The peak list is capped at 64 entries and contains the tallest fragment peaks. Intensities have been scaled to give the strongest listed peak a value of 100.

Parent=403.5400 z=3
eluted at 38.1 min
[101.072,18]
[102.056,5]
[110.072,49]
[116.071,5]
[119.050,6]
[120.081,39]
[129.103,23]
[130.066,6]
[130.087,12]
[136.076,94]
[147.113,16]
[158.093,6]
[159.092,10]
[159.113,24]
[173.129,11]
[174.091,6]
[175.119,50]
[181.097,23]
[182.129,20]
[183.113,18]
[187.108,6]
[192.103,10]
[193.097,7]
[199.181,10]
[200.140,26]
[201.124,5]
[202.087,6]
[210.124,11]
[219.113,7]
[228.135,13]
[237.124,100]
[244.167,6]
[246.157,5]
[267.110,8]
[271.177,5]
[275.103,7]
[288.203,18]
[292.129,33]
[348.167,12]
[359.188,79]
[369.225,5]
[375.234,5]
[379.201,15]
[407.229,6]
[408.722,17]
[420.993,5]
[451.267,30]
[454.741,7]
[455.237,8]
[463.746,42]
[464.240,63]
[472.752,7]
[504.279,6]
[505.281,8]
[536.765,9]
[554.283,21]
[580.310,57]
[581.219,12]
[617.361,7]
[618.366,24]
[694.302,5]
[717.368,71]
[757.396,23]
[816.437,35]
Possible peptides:
  TYQVHEYLR | high
Mods: none; Precursor error: -0.3 ppm; Bond coverage: 8 of 8; From protein: Serine/threonine-protein phosphatase 2A 55 kDa regulatory subunit B alpha isoform (PPP2R2A, P63151); Order not shown by the fragments: none
Peak labels:
175.119  y1
288.203  y2
451.267  y3
580.310  y4
717.368  y5
359.188  y5(2+)
816.437  y6
408.722  y6(2+)
472.752  y7(2+)
554.283  y8(2+)
158.093  y1-NH3
271.177  y2-NH3
463.746  y7-H2O(2+)
464.240  y7-NH3(2+)
237.124  a2
200.140  int(QV-CO)
228.135  int(QV)
267.110  int(HE)
292.129  int(YQ)
101.072  immonium Q
102.056  immonium E
110.072  immonium H
136.076  immonium Y

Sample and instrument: Source organism: Homo sapiens. Sample conditions: material: bladder tissue; method: LC-MS/MS, Q Exactive HF. Ion dissociation was performed by HCD.